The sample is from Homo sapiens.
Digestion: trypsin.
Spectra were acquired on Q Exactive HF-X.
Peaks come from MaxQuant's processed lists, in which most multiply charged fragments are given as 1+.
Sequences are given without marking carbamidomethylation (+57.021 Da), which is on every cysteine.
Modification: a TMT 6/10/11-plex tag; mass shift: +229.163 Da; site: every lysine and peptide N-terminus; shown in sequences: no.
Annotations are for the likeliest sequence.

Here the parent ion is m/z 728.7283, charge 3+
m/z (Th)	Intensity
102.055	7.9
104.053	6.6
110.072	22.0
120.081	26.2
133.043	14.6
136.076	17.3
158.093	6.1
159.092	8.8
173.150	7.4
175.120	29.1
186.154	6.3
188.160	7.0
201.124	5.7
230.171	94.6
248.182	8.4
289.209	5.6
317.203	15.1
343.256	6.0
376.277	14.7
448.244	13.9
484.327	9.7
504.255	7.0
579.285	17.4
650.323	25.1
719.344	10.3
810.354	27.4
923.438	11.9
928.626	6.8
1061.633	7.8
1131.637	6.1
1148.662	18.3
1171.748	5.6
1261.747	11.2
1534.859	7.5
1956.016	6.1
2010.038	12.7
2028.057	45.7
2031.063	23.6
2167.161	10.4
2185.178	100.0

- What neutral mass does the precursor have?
  The neutral mass is 2183.163 Da, from (m/z − 1.00728) × 3.

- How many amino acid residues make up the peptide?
  Residues: 16.

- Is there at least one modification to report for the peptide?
  Negative.

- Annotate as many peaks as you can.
  y1 +R at 175.120; y5 at 504.255; y8 +SLK at 1061.633; y9 +S at 1148.662; y10 +L at 1261.747; y12 +CL at 1534.859; b1 +S at 317.203; b2 +M at 448.244; b3 +M at 579.285; b4 +A at 650.323; b5 +C at 810.354; b6 +L at 923.438; y1-NH3 at 158.093; y9-NH3 at 1131.637; a1 at 289.209; imm. M at 104.053; imm. C(cam) at 133.043; intact tag at 230.171

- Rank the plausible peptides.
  {"SMMACLLSSLKANGSR": 0.99}